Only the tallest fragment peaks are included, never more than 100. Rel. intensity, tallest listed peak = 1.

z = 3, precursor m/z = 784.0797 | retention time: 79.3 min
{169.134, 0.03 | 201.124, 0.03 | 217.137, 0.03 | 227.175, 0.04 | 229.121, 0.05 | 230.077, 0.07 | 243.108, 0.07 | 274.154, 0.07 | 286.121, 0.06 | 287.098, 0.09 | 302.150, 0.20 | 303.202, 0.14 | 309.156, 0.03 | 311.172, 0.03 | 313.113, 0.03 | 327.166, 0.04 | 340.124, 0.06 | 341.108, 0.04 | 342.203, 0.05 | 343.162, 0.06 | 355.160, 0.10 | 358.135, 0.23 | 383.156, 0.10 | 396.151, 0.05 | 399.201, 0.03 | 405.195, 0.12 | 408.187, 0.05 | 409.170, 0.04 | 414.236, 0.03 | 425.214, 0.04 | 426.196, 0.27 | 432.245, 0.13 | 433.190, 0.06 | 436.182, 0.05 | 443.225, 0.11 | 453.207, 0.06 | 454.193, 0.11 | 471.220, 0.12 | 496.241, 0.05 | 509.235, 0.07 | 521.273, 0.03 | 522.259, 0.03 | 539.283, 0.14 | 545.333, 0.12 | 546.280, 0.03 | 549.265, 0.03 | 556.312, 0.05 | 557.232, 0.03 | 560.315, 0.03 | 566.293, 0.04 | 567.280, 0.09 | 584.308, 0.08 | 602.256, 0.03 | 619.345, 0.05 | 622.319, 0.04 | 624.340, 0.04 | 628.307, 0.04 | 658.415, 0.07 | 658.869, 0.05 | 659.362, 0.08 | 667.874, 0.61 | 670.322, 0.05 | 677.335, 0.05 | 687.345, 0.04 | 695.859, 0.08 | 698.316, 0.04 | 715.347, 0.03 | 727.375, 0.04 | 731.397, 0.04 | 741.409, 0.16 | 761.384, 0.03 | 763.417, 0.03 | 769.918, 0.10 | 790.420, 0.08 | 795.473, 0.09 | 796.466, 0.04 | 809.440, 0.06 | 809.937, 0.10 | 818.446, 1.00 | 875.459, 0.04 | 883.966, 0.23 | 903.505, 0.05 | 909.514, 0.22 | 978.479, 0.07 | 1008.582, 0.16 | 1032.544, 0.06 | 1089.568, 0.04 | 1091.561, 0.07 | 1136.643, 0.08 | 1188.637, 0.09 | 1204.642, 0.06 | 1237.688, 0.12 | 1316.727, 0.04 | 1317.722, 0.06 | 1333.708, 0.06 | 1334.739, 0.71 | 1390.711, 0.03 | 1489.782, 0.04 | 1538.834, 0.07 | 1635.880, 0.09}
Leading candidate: AGNDLLMPGFPTQVNHIIEGVK
Conf.: 0.99
Competing matches: -
Intensity explained: 72%
Bond coverage: 17 of 21
From protein: Exo-1,4-beta glucosidase (PBR_0352, D8DY03)
Measured neutral mass: 2349.217 Da
Residues whose order the peaks leave open: A1-N3, G20-K22
Peaks accounted for: 303.20 is y3, 432.25 is y4, 545.33 is y5, 658.42 is y6, 795.47 is y7, 909.51 is y8, 1008.58 is y9, 1136.64 is y10, 1237.69 is y11, 619.35 is y11 2+, 1334.74 is y12, 667.87 is y12 2+, 741.41 is y13 2+, 1538.83 is y14, 769.92 is y14 2+, 1635.88 is y15, 818.45 is y15 2+, 883.97 is y16 2+, 243.11 is b3, 358.14 is b4, 471.22 is b5, 584.31 is b6, 715.35 is b7, 414.24 is y4-H2O, 560.32 is y10-NH3 2+, 1316.73 is y12-H2O, 1317.72 is y12-NH3, 658.87 is y12-H2O 2+, 659.36 is y12-NH3 2+, 809.44 is y15-H2O 2+, 809.94 is y15-NH3 2+, 875.46 is y16-NH3 2+, 340.12 is b4-H2O, 341.11 is b4-NH3, 453.21 is b5-H2O, 454.19 is b5-NH3, 566.29 is b6-H2O, 567.28 is b6-NH3, 698.32 is b7-NH3, 443.23 is a5, 556.31 is a6, 687.35 is a7, 227.18 is LL internal, 230.08 is ND internal, 286.12 is MPG internal, 287.10 is GND internal, 302.15 is PGF internal, 309.16 is PTQ-H2O internal, 327.17 is PTQ internal, 342.20 is DLL internal, 343.16 is NDL internal, 399.20 is PGFP internal, 433.19 is MPGF internal, 628.31 is PGFPTQ internal, 677.34 is PTQVNH internal

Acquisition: Biological source: Segatella baroniae B14. Sample conditions: strain: B14; material: cells; medium: M2-B. The protein sample was treated with trypsin for digestion. Fragmentation by HCD; spectra measured on Q Exactive HF.